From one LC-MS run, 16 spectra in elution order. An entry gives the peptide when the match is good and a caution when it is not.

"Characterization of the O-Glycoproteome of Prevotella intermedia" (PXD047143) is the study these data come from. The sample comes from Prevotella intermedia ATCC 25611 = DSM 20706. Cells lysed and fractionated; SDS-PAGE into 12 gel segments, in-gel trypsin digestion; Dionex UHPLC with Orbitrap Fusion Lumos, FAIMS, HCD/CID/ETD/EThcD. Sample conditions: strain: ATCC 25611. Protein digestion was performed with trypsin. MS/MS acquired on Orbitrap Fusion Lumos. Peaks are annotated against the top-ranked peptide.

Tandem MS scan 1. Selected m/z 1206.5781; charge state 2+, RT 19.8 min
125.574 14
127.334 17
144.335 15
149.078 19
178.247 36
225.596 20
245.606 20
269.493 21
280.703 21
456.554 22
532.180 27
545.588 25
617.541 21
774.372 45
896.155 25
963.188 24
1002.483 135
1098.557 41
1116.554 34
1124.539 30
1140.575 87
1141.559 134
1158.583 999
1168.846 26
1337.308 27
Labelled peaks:
774.372,b12^2+
1002.483,y9
1124.539,b19-H2O^2+
1140.575,y10-H2O
1141.559,y10-NH3
1158.583,y10
Likeliest peptide: [Acetyl]-M[Oxidation]TDEKDYSLLRHNTFGIDAK - uncertain

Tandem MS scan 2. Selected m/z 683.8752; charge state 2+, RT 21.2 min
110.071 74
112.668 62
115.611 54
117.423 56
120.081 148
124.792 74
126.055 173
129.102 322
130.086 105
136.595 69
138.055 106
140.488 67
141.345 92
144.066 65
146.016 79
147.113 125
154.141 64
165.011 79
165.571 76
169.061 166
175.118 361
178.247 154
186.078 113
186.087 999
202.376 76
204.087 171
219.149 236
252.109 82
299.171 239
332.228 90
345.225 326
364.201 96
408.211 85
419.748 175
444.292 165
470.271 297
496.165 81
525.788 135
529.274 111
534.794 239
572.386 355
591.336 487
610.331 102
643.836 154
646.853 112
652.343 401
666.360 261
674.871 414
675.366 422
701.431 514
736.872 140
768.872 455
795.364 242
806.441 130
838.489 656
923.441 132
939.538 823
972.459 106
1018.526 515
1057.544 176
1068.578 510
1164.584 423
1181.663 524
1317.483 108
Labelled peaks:
110.071,H immonium
169.061,b2-NH3
175.118,y1
186.087,b2
299.171,b3
345.225,y3
419.748,y7^2+
444.292,y4
470.271,y8^2+
525.788,y9-H2O^2+
534.794,y9^2+
572.386,y5
591.336,y10^2+
646.853,y11-NH3^2+
674.871,parent-H2O^2+
675.366,parent-NH3^2+
701.431,y6
795.364,b7
838.489,y7
939.538,y8
1068.578,y9
1181.663,y10
Likeliest peptide: GQLETHEKVAVR - secure

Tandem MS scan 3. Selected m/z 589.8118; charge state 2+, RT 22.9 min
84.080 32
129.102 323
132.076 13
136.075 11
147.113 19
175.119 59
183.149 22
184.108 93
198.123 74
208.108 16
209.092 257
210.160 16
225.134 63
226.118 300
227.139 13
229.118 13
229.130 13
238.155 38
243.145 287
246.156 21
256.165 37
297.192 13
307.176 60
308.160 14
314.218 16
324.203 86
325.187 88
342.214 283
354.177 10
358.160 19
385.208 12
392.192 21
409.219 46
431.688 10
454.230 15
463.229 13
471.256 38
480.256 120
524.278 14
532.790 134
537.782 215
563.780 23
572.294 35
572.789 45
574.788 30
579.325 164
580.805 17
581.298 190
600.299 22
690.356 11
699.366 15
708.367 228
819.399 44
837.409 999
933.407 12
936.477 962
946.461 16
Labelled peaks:
84.080,K-NH3 immonium
136.075,Y immonium
175.119,y1
225.134,b2-H2O
226.118,b2-NH3
229.118,int(VE)
229.130,y2-NH3
243.145,b2
246.156,y2
314.218,a3
324.203,b3-H2O
325.187,b3-NH3
342.214,b3
358.160,int(VEE)
392.192,y3-NH3
409.219,y3
454.230,b4-NH3
463.229,y4-NH3
471.256,b4
480.256,y4
524.278,y9-NH3^2+
532.790,y9^2+
579.325,y5
580.805,parent-H2O^2+
581.298,parent-NH3^2+
600.299,b5
690.356,y6-H2O
699.366,b6
708.367,y6
819.399,y7-H2O
837.409,y7
936.477,y8
Likeliest peptide: NKVEEVAYAR - secure

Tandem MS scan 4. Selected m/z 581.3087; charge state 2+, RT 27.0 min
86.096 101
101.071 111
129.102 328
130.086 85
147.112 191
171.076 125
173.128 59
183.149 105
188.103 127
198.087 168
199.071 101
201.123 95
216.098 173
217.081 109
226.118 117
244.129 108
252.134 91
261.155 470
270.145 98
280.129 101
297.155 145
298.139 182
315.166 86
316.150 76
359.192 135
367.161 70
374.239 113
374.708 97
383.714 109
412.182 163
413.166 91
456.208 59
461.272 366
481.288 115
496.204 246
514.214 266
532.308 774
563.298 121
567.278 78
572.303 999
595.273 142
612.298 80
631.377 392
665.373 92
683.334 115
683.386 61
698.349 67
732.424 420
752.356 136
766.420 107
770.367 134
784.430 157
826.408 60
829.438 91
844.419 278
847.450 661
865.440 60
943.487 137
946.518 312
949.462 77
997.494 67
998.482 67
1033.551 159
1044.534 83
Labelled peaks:
86.096,L/I immonium
101.071,a1
129.102,y1-H2O
130.086,y1-NH3
147.112,y1
173.128,int(TV-CO)
188.103,a2
198.087,b2-H2O
199.071,b2-NH3
201.123,int(TV)
216.098,b2
217.081,int(DT)
244.129,y2-NH3
261.155,y2
297.155,b3-H2O
298.139,b3-NH3
315.166,b3
316.150,int(VDT)
359.192,int(TVAS)
374.239,y3
412.182,b4-H2O
413.166,b4-NH3
461.272,y4
514.214,b5-NH3
532.308,y5
572.303,parent-H2O^2+
612.298,b6-H2O
631.377,y6
683.334,b7-H2O
732.424,y7
770.367,b8-H2O
829.438,y8-H2O
847.450,y8
946.518,y9
997.494,b10-H2O
998.482,b10-NH3
1033.551,y10
Likeliest peptide: QSVDTVASINK - secure

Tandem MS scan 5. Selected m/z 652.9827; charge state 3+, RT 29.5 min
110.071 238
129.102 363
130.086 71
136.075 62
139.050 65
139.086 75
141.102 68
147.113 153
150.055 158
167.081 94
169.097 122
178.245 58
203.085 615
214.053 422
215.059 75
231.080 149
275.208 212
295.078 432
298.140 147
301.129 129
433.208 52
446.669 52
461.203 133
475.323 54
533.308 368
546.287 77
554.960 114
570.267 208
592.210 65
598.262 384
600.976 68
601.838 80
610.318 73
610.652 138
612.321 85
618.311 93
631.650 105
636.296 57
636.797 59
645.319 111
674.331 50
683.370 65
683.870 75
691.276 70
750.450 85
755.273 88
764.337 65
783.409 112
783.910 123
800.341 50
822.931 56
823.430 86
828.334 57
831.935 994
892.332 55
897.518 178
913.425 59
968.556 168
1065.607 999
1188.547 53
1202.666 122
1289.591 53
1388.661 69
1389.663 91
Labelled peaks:
110.071,H immonium
129.102,y1-H2O
130.086,y1-NH3
136.075,Y immonium
141.102,int(PA-CO)
147.113,y1
169.097,int(PA)
231.080,b2-CH4SO
275.208,y2
295.078,b2
298.140,int(PAE)
301.129,int(YH)
446.669,b7^2+
461.203,int(PAEY)
475.323,y4
533.308,y9^2+
554.960,y14^3+
592.210,b5
598.262,int(PAEYH)
601.838,y10^2+
631.650,parent-CH4SO^3+
683.370,y11^2+
683.870,y11^2+ isotope
691.276,b6-CH4SO
750.450,y6
755.273,b6
783.409,y13^2+
783.910,y13^2+ isotope
822.931,y14-H2O^2+
823.430,y14-H2O^2+ isotope
828.334,b7-CH4SO
831.935,y14^2+
892.332,b7
897.518,y7
968.556,y8
1065.607,y9
1202.666,y10
Likeliest peptide: M[Oxidation]M[Oxidation]PAEYHPAFFQTVKK - secure

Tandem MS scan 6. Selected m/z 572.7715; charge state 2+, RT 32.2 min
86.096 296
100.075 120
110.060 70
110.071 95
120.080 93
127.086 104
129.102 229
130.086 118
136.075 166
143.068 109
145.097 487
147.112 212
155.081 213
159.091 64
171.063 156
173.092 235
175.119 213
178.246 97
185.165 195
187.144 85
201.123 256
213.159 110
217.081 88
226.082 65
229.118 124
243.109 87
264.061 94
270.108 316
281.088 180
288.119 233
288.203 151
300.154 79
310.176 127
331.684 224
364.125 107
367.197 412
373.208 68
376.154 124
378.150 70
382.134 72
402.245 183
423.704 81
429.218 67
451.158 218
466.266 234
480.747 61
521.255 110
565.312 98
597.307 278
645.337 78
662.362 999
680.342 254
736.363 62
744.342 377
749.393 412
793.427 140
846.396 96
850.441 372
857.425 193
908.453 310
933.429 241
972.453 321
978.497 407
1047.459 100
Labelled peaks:
86.096,L/I immonium
129.102,y1-H2O
130.086,y1-NH3
136.075,Y immonium
145.097,a2
147.112,y1
155.081,b2-H2O
173.092,b2
270.108,b3-H2O
288.119,b3
310.176,y2
367.197,y3
376.154,int(DIM[Oxidation])
378.150,int(M[Oxidation]MV)
429.218,y7^2+
466.266,y4
597.307,y5
680.342,y6-CH4SO
744.342,y6
793.427,y7-CH4SO
857.425,y7
908.453,y8-CH4SO
972.453,y8
Likeliest peptide: ATDIM[Oxidation]MVGYK - secure

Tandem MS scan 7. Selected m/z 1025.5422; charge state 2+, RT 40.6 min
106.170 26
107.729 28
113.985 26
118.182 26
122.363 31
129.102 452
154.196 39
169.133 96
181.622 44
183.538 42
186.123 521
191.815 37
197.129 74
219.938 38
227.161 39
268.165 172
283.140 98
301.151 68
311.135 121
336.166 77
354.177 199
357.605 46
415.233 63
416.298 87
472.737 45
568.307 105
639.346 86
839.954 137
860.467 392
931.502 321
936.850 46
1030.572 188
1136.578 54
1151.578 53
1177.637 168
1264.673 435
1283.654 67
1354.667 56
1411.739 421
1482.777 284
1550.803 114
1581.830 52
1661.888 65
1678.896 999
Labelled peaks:
129.102,y1-H2O
169.133,int(PV-CO)
186.123,int(GK)
197.129,int(PV)
268.165,int(PVA)
301.151,int(DGK)
354.177,b4-H2O
415.233,int(PVAF)
416.298,y3
568.307,b6
639.346,b7
839.954,y15^2+
860.467,y7
931.502,y8
1030.572,y9
1177.637,y10
1264.673,y11
1411.739,y12
1482.777,y13
1678.896,y15
Likeliest peptide: ADGKPVAFSFVAPMSELRK - secure

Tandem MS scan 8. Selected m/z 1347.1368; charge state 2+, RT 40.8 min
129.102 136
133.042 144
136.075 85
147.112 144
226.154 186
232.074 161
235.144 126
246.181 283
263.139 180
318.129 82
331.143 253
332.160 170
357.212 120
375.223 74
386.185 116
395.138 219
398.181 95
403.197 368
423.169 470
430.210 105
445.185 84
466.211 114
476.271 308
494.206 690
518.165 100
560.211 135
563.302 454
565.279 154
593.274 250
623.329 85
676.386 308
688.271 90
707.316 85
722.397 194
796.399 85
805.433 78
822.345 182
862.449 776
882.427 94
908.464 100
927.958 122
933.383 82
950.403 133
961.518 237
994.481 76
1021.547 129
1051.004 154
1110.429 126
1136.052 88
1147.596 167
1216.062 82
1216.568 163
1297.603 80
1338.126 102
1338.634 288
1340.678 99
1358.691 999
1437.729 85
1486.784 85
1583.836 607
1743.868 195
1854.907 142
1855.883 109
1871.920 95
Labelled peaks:
129.102,y1-H2O
133.042,C(cam) immonium
136.075,Y immonium
147.112,y1
226.154,int(PK)
232.074,int(C[Carbamidomethyl]A)
235.144,a2
246.181,y2
263.139,b2
318.129,int(STE)
331.143,int(C[Carbamidomethyl]AV)
357.212,y3-H2O
375.223,y3
386.185,int(C[Carbamidomethyl]PK)
395.138,int(YC[Carbamidomethyl]A)
398.181,int(PNW)
423.169,b3
445.185,int(C[Carbamidomethyl]AVN)
466.211,a4
476.271,y4
494.206,b4
518.165,int(NDQC[Carbamidomethyl])
563.302,y5
565.279,a5
593.274,b5
623.329,int(PKPNW)
676.386,y6
707.316,b6
722.397,int(PKPNWV)
805.433,y7
822.345,b7
862.449,y8
927.958,y16-NH3^2+
933.383,b8-NH3
950.403,b8
961.518,y9
1051.004,y18^2+
1110.429,b9
1136.052,y20^2+
1147.596,y10
1216.062,y21^2+
1216.568,y21^2+ isotope
1297.603,y22^2+
1338.126,parent-H2O^2+
1338.634,parent-NH3^2+
1340.678,y12-H2O
1358.691,y12
1486.784,y13
1583.836,y14
1743.868,y15
1854.907,y16-NH3
1871.920,y16
Likeliest peptide: VYC[Carbamidomethyl]AVNDQC[Carbamidomethyl]PKPNWVGELSTEVK - secure

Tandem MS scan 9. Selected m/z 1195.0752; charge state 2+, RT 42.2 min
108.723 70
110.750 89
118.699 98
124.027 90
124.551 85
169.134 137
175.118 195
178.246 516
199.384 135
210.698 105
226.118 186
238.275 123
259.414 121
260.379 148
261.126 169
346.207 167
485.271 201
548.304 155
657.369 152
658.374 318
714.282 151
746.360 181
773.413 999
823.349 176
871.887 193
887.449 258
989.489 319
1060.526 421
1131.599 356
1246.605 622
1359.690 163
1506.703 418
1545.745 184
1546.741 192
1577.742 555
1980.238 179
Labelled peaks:
261.126,b2
346.207,y3
548.304,y5
714.282,b6-NH3
773.413,y7
989.489,y9
1060.526,y10
1246.605,y11
1359.690,y12
1545.745,y14
1546.741,y14 isotope
Likeliest peptide: M[Oxidation]LNNNQIDAIWASEPQTTQAK - probable

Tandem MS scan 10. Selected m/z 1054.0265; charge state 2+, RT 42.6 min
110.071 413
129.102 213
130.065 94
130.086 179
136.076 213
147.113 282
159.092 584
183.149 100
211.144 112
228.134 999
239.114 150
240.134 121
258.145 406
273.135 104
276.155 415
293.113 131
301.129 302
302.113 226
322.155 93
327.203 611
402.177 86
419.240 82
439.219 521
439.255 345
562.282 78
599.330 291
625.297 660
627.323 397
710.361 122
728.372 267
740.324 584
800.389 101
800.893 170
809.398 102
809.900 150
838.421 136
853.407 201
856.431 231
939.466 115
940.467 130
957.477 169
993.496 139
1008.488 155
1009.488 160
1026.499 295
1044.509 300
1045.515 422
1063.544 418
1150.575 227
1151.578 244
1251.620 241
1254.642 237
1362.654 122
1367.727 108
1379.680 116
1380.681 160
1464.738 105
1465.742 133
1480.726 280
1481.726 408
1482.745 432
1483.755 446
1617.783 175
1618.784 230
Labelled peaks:
110.071,H immonium
129.102,y1-H2O
130.086,y1-NH3
136.076,Y immonium
147.113,y1
159.092,W immonium
183.149,int(PL-CO)
211.144,int(PL)
228.134,b2
239.114,int(HT)
258.145,y2-H2O
273.135,int(YH-CO)
276.155,y2
293.113,int(YE)
301.129,int(YH)
302.113,int(DW)
327.203,b3
402.177,int(YHT)
439.219,y3
439.255,int(PLID)
562.282,b10-H2O^2+
599.330,a5
625.297,y4
627.323,b5
710.361,b6-H2O
728.372,b6
740.324,y5
800.389,y13-H2O^2+
800.893,y13-H2O^2+ isotope
809.398,y13^2+
809.900,y13^2+ isotope
838.421,b7-H2O
853.407,y6
856.431,b7
939.466,b8-H2O
940.467,y15^2+
957.477,b8
1026.499,b9-H2O
1044.509,b9
1045.515,parent-NH3^2+
1063.544,y8
1150.575,y9
1151.578,y9 isotope
1251.620,y10
1254.642,b11
1362.654,y11-NH3
1367.727,b12
1379.680,y11
1380.681,y11 isotope
1464.738,b13-H2O
1465.742,b13-NH3
1480.726,y12
1481.726,y12 isotope
1482.745,b13
1483.755,b13 isotope
1617.783,y13
1618.784,y13 isotope
Likeliest peptide: LNVYHTQTSPLIDWYEK - secure

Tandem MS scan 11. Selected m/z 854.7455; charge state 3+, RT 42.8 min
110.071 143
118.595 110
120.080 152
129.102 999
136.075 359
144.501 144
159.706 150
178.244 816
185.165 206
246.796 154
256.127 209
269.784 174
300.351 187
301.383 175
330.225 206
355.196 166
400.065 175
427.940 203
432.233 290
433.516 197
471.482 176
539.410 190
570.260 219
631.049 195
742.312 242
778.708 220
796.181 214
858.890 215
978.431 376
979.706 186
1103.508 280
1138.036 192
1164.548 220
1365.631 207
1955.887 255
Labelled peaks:
110.071,H immonium
120.080,F immonium
136.075,Y immonium
256.127,int(PGT)
355.196,int(PGTV)
570.260,y4
742.312,y6
778.708,y20^3+
978.431,y8
1103.508,y19^2+
1164.548,y10
Likeliest peptide: DIKPGTVVDYFYSVHVGDHEER - uncertain

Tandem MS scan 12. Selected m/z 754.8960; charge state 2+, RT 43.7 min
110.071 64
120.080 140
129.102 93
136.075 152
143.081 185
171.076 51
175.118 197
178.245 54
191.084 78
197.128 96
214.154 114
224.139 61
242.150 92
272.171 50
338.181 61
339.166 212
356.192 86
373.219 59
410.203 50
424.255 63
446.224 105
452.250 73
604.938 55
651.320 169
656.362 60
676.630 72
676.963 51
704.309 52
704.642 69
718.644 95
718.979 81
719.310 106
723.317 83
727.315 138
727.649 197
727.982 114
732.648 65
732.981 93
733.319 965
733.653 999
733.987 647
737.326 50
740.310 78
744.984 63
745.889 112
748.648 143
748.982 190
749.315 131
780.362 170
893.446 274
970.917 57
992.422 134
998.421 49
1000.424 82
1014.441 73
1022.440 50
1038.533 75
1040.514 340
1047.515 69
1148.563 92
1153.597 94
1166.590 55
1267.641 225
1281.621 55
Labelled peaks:
120.080,F immonium
136.075,Y immonium
175.118,y1
214.154,a2
224.139,b2-H2O
242.150,b2
338.181,y2
339.166,b3-NH3
356.192,b3
452.250,b4-NH3
651.320,y5
745.889,parent-H2O^2+
780.362,y6
893.446,y7
1040.514,y8
1153.597,y9
1267.641,y10
Likeliest peptide: QLNLFLEGQQYR - secure

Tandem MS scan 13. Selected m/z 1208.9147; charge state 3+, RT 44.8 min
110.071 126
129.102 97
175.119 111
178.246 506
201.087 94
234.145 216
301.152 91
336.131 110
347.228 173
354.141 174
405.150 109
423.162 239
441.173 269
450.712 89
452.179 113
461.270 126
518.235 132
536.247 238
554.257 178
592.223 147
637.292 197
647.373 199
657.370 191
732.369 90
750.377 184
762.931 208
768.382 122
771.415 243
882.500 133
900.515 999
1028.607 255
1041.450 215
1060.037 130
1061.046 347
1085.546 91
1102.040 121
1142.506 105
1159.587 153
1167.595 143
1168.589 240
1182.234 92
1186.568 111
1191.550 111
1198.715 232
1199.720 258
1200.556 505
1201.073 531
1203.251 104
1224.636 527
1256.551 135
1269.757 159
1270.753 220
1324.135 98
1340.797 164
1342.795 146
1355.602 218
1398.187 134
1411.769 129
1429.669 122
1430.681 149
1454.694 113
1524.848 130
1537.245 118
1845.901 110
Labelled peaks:
110.071,H immonium
129.102,y1-H2O
336.131,b3-H2O
354.141,b3
423.162,b4-H2O
441.173,b4
536.247,b5-H2O
554.257,b5
637.292,b6-H2O
657.370,y5
750.377,b7-H2O
768.382,b7
771.415,y6
1224.636,y10
Likeliest peptide: ESHSITIFIGEDDKM[Oxidation]FYGEGKPQLDNPNWLK - probable

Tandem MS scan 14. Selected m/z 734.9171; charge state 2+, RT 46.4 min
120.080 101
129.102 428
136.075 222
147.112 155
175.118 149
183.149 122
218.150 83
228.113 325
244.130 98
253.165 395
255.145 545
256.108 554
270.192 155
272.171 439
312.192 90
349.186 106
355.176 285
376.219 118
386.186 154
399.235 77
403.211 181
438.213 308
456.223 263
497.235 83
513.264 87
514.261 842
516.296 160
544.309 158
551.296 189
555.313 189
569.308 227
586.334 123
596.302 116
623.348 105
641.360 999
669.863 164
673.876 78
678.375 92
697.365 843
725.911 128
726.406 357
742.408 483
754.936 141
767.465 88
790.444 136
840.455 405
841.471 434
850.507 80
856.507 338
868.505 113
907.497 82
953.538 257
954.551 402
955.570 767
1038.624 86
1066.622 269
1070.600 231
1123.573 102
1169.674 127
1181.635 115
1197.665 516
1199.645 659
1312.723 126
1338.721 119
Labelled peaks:
175.118,y1
253.165,b2-NH3
255.145,y2-NH3
270.192,b2
272.171,y2
386.186,y3-NH3
399.235,b3
403.211,y3
497.235,b4-NH3
514.261,b4
516.296,y4
596.302,b5-NH3
669.863,y11-NH3^2+
678.375,y11^2+
725.911,parent-H2O^2+
726.406,b6
840.455,b7
856.507,y7
953.538,b8
955.570,y8
1038.624,a9
1066.622,b9
1070.600,y9
1169.674,a10
1181.635,y10-H2O
1197.665,b10
1199.645,y10
1338.721,y11-NH3
Likeliest peptide: IREDVLNILMPR - secure

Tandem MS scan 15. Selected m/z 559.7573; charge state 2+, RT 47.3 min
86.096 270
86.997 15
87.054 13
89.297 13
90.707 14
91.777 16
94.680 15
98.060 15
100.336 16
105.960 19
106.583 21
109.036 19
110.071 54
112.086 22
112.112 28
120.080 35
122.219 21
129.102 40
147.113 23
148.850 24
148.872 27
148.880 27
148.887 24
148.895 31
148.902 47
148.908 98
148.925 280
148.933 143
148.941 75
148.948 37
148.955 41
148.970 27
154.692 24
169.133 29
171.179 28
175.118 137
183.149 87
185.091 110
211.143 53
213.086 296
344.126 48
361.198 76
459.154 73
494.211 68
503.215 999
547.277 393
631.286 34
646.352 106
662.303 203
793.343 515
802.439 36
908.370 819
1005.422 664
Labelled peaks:
86.096,L/I immonium
112.086,R-NH3 immonium
175.118,y1
183.149,a2
185.091,int(PD-CO)
211.143,b2
213.086,int(PD)
344.126,int(PDM)
361.198,y2
459.154,int(PDMD)
494.211,y7-H2O^2+
503.215,y7^2+
547.277,y3
662.303,y4
793.343,y5
908.370,y6
1005.422,y7
Likeliest peptide: IPDMDWWR - secure

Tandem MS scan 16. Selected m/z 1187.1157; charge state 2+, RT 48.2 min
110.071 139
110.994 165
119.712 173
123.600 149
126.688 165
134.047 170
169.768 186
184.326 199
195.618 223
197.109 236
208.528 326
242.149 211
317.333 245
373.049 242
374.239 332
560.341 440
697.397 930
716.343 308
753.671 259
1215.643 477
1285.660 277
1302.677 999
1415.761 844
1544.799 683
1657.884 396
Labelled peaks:
110.071,H immonium
242.149,int(QL)
374.239,y3
560.341,y5
697.397,y6
716.343,b7
1215.643,y10
1285.660,y11-NH3
1302.677,y11
1415.761,y12
1544.799,y13
1657.884,y14
Likeliest peptide: GLSSLEELELSYNQLHSVNLK - probable